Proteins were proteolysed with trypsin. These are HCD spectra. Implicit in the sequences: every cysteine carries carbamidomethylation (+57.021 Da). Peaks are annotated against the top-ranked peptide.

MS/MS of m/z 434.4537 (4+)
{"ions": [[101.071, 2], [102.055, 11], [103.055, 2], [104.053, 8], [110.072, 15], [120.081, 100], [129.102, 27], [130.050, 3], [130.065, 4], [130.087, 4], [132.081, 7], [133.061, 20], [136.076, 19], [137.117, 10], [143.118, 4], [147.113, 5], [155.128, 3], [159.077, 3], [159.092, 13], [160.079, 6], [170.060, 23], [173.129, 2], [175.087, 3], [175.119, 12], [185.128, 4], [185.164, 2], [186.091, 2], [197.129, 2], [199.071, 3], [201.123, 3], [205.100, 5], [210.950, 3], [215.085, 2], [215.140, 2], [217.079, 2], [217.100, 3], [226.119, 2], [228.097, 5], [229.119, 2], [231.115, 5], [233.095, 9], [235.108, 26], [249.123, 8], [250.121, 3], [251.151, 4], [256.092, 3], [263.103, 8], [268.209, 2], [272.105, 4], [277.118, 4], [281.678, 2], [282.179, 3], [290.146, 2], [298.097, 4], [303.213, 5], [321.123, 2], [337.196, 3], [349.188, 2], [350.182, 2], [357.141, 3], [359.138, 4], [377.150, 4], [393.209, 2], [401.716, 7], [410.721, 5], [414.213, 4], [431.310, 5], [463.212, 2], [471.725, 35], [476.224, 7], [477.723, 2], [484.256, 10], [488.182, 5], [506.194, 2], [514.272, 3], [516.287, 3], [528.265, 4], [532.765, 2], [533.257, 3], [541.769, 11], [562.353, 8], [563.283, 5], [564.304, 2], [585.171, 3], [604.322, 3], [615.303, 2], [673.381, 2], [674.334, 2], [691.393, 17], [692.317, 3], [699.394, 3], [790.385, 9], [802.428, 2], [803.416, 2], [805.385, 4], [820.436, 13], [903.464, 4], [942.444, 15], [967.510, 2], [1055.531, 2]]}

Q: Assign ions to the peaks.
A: 147.113 [y1+ +K], 303.213 [y2+ +R], 431.310 [y3+ +K], 562.353 [y4+ +M], 281.678 [y4++], 691.393 [y5+ +E], 820.436 [y6+ +E], 410.721 [y6++], 967.510 [y7+ +F], 484.256 [y7++], 541.769 [y8++ +D], 615.303 [y9++ +F], 233.095 [b2+ +MT], 377.150 [b4+ +GS], 506.194 [b5+ +E], 129.102 [y1-H2O+], 130.087 [y1-NH3+], 673.381 [y5-H2O+], 337.196 [y5-H2O++], 802.428 [y6-H2O+], 803.416 [y6-NH3+], 401.716 [y6-H2O++], 532.765 [y8-H2O++], 533.257 [y8-NH3++], 215.085 [b2-H2O+], 272.105 [b3-H2O+], 359.138 [b4-H2O+], 488.182 [b5-H2O+], 205.100 [a2+], 102.055 [immonium E], 104.053 [immonium M], 120.081 [immonium F]

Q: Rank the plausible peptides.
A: MTGSEFDFEEMKRK (99%)